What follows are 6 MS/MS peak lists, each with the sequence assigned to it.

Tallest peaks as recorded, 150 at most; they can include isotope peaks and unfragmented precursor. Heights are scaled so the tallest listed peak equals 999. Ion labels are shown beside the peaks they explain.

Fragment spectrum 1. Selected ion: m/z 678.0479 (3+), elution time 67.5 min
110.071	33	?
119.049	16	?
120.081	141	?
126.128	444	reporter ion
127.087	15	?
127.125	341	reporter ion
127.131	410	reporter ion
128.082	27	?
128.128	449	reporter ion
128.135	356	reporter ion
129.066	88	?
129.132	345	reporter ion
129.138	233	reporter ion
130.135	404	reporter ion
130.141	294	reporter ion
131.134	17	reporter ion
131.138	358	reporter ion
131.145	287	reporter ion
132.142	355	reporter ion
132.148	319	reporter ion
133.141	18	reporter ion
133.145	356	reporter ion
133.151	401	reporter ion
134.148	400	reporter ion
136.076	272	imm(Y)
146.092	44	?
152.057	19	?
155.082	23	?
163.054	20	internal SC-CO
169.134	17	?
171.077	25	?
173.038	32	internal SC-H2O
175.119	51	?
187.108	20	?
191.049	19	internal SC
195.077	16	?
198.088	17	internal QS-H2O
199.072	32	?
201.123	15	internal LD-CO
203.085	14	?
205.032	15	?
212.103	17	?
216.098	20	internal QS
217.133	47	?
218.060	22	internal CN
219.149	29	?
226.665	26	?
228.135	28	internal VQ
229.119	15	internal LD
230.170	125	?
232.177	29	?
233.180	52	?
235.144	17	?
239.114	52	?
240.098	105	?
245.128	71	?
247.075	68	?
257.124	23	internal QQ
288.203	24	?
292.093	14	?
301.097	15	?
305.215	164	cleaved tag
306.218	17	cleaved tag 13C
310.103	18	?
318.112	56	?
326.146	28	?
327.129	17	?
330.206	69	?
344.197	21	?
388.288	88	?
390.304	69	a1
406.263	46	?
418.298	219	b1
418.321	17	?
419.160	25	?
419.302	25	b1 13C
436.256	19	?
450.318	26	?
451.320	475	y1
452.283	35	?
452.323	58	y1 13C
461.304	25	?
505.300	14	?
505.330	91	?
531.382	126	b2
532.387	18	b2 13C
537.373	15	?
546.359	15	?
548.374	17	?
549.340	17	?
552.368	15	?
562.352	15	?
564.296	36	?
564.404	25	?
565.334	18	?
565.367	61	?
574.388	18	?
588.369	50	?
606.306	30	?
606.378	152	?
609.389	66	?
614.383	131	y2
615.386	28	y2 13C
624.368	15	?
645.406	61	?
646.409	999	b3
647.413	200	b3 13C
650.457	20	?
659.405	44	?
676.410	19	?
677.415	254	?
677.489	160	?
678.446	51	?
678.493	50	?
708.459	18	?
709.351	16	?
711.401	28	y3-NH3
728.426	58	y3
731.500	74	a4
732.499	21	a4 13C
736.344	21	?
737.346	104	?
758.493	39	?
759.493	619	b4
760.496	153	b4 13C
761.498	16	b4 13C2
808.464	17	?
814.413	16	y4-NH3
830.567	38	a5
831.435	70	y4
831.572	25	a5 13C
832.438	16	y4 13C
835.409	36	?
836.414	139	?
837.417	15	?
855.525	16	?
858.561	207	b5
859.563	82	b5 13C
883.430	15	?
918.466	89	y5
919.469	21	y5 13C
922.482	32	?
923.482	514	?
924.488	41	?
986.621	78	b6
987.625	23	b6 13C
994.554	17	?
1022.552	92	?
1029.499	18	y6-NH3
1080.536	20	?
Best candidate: [TMTpro]-LLDLVQQSCNYK[TMTpro] (secure)

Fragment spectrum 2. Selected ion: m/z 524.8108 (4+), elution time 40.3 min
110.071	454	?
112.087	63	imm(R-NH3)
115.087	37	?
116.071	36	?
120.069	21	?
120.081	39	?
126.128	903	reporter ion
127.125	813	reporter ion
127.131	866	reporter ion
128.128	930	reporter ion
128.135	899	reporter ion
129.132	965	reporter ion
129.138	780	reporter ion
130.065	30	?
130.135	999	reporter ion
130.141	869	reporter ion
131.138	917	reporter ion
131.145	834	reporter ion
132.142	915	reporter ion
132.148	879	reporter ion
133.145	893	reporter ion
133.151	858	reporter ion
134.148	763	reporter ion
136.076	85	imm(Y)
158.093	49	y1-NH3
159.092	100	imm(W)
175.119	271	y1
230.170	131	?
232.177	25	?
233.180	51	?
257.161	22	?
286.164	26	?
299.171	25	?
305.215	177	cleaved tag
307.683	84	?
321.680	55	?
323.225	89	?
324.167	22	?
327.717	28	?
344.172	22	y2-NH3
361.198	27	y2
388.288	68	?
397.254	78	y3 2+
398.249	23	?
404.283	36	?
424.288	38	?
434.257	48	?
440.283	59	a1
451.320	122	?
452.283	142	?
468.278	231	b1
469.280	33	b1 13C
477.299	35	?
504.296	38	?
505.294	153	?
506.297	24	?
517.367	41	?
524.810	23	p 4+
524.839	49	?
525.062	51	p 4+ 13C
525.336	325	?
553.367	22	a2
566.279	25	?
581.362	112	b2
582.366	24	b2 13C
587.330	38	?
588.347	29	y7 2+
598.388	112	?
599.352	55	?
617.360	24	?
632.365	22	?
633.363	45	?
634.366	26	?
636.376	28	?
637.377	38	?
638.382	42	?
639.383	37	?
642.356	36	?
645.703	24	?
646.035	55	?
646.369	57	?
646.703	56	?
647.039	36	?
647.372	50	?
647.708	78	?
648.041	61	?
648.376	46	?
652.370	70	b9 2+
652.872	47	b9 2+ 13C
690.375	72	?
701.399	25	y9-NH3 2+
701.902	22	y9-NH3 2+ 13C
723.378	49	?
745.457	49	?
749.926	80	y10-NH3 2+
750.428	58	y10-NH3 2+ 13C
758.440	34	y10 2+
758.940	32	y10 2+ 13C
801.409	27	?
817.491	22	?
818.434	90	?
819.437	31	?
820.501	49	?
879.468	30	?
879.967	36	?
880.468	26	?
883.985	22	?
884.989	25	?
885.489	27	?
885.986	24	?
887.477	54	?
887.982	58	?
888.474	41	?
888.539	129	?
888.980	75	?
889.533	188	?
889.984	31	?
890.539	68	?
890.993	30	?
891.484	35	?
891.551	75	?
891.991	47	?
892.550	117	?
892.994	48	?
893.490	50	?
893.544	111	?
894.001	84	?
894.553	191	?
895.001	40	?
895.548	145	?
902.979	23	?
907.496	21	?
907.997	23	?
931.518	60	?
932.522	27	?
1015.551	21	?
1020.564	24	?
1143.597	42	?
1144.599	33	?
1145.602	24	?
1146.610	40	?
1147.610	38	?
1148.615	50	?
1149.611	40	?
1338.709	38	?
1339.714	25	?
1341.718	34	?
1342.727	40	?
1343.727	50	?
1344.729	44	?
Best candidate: [TMTpro]-YIPSRGPLDK[TMTpro]WR (secure)

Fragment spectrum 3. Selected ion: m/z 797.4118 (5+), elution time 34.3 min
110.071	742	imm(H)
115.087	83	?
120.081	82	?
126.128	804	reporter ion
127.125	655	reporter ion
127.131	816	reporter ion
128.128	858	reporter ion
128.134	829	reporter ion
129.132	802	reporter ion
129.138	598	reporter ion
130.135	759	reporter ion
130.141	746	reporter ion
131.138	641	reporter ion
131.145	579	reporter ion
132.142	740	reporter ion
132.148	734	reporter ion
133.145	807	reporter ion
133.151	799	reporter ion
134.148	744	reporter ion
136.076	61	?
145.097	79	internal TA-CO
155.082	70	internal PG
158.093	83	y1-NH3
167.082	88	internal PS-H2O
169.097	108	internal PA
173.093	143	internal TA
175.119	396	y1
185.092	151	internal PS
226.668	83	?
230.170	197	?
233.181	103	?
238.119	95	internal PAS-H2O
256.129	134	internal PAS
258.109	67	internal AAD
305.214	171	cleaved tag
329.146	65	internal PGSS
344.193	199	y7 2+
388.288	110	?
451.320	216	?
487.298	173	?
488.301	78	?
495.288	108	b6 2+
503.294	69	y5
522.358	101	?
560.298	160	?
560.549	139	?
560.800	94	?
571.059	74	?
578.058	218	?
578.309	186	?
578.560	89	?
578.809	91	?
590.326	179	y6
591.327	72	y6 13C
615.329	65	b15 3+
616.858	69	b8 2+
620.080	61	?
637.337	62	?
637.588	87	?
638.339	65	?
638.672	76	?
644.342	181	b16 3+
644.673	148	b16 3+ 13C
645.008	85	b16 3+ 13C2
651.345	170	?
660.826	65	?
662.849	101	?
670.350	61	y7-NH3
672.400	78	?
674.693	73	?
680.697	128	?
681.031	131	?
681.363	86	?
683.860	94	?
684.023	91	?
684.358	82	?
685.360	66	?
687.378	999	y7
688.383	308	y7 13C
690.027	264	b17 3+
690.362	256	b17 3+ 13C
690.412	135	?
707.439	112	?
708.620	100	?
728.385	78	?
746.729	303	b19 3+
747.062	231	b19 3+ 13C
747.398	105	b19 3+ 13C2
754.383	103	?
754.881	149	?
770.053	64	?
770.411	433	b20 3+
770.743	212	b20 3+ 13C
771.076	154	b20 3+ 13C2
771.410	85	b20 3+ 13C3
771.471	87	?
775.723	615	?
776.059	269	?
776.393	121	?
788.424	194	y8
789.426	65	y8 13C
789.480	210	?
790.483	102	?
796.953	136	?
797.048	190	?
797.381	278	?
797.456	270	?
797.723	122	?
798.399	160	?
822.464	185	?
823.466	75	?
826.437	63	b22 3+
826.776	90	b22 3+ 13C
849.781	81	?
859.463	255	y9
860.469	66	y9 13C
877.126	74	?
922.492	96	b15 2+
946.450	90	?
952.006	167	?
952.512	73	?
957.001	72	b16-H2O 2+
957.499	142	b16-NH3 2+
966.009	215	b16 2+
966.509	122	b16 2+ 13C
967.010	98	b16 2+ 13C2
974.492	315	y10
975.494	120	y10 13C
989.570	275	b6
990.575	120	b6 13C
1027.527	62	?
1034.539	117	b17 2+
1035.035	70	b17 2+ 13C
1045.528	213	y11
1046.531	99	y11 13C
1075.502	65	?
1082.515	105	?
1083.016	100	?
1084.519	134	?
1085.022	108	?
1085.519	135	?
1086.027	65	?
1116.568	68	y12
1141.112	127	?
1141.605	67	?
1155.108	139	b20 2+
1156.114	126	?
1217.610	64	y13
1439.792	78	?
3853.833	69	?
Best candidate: [TMTpro]-RNVLSDSRPAMAPGSSHLGAPASTTTAADATPSGSLAR (probable)

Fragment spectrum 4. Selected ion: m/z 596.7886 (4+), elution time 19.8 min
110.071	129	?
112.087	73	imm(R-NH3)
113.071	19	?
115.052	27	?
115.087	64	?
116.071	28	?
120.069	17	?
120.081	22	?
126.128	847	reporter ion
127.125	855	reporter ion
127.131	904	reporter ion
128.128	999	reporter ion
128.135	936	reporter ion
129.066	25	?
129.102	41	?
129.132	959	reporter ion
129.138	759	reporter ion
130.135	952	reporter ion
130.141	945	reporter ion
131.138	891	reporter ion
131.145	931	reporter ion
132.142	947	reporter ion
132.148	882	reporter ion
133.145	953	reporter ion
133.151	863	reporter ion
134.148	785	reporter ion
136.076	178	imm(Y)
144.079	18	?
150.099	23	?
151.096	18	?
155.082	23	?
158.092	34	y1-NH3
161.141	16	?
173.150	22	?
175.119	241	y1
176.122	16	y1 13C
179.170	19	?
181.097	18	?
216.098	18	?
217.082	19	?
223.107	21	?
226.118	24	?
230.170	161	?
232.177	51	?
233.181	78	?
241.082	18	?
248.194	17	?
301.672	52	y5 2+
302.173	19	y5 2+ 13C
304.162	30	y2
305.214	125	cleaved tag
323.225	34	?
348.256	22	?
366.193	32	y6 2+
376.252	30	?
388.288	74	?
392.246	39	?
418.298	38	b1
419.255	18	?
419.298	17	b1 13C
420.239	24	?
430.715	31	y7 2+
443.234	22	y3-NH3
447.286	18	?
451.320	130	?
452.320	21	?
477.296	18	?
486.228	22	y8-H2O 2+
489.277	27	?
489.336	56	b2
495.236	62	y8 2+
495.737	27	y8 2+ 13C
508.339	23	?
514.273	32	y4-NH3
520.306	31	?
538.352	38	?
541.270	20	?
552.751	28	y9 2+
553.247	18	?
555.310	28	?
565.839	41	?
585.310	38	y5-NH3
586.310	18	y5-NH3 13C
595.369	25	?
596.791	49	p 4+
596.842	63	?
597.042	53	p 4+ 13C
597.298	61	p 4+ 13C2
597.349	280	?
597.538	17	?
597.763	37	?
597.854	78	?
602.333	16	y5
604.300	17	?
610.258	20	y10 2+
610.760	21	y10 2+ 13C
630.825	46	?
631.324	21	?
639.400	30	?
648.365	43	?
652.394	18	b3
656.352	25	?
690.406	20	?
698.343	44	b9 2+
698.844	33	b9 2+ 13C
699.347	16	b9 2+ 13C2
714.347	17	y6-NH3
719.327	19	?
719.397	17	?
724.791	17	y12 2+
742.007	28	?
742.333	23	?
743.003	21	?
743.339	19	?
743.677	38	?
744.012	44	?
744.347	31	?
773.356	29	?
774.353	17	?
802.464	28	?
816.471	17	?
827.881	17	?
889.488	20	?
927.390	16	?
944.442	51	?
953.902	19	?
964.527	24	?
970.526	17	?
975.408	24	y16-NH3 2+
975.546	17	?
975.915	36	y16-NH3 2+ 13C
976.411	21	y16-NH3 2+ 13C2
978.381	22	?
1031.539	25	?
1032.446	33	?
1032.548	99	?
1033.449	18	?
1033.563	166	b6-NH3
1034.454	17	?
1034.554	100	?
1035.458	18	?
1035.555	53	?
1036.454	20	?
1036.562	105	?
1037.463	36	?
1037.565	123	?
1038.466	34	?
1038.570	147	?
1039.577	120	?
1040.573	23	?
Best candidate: [TMTpro]-IAYQRNDDDEEEAARER (secure)

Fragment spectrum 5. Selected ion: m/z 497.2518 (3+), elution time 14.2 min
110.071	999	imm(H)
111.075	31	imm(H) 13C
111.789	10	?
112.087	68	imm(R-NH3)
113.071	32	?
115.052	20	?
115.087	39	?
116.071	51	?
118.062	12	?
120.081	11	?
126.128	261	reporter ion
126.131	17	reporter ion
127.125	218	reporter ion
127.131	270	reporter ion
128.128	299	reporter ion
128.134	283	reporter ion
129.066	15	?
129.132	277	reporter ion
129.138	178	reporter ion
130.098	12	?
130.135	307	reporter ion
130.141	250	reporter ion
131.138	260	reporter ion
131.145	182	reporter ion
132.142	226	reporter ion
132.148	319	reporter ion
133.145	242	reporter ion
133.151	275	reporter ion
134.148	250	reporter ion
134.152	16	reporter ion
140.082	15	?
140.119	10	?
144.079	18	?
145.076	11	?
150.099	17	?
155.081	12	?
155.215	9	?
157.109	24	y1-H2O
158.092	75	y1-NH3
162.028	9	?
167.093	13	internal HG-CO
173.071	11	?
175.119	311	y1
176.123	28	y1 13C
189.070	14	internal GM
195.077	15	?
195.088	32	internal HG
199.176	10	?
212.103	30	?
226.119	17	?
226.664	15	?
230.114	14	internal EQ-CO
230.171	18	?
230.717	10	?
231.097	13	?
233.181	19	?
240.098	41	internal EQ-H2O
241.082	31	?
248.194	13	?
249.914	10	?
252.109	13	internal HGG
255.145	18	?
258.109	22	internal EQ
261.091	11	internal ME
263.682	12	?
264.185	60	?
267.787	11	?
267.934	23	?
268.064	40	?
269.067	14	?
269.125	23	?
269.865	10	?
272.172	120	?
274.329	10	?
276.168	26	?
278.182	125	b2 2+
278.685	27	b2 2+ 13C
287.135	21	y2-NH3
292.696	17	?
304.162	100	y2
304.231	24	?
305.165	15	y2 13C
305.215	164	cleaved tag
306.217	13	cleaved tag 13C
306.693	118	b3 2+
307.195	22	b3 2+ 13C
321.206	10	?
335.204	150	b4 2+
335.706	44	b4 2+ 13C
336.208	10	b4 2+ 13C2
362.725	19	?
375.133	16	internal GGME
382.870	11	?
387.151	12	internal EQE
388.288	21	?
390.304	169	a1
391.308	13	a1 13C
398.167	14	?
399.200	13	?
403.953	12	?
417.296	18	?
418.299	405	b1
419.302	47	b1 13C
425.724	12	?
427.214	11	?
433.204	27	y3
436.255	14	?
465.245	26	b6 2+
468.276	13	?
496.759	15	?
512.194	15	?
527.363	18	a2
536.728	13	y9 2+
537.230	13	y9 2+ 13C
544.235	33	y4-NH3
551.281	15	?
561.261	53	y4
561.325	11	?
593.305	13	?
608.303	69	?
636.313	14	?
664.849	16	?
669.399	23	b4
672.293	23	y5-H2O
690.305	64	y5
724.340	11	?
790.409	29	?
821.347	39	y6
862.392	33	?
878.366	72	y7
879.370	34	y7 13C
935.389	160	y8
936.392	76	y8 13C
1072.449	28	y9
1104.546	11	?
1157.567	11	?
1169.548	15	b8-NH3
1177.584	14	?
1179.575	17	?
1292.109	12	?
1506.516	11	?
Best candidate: [TMTpro]-LHGGMEQEER (secure)

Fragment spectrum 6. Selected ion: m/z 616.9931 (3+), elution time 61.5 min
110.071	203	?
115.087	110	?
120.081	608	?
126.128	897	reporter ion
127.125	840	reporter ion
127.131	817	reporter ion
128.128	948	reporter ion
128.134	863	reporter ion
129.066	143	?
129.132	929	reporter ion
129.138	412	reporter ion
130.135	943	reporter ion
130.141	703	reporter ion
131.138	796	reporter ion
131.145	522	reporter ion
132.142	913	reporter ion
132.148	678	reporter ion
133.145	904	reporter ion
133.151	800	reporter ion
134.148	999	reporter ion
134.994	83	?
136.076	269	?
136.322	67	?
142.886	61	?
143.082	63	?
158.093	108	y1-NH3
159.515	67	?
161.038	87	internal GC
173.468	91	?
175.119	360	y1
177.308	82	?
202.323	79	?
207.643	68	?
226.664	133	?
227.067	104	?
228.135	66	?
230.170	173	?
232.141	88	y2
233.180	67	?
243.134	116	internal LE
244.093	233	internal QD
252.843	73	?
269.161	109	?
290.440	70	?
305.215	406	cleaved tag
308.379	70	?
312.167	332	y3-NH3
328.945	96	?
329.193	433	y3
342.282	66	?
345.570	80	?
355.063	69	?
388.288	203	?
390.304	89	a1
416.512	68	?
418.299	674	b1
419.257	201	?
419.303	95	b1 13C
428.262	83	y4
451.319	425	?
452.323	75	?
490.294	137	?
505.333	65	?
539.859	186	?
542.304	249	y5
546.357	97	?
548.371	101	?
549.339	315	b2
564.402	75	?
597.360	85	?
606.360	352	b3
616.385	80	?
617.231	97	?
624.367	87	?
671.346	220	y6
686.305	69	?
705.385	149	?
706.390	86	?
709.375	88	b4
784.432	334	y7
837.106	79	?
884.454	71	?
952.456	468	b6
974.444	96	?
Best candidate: [TMTpro]-LMGCQDILENVPGR (secure)

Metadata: The sample is from Homo sapiens. The sample: strain: LNCaP; material: nuclear lysate. Proteins were cut into peptides with trypsin. Measured on Orbitrap Exploris 480 (HCD).